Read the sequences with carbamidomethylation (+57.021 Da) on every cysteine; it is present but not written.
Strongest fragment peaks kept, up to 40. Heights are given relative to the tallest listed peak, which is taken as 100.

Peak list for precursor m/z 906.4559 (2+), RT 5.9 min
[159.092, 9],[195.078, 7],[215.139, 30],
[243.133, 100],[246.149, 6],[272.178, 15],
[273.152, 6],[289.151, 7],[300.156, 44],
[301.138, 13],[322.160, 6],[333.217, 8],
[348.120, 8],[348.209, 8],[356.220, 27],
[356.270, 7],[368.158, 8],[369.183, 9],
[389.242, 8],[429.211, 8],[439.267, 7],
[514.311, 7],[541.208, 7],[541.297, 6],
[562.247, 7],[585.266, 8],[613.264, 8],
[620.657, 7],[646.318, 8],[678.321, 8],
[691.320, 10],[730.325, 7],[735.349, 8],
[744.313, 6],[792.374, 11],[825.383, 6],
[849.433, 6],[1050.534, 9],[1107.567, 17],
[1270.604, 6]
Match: IEIWYTTITDESVKN
Confidence: high
Modified residues: none | Chemical formula: C82H126N18O28 | Monoisotopic mass: 1810.8989 Da | Explained intensity: 44% | Protein match: Eukaryotic translation initiation factor 4E (PF3D7_0315100, O97266) | Measured neutral mass: 1810.897 Da | Cleavage: one end was not made by the enzyme | Residues the ladder does not order: I1-E2, T6-I8, D10-N15
Peak labels: {"b(2)+": 243.13, "a(2)+": 215.14, "b(3)+": 356.22, "y(10)+": 1107.57, "y(7)+": 792.37, "y(6)+": 691.32, "immonium W": 159.09, "int(EIW)": 429.21, "y(11)+": 1270.60}

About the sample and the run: The sample was sourced from Plasmodium falciparum 3D7. Sample conditions: strain: 3D7. The sample was digested using trypsin. The instrument used was impact II.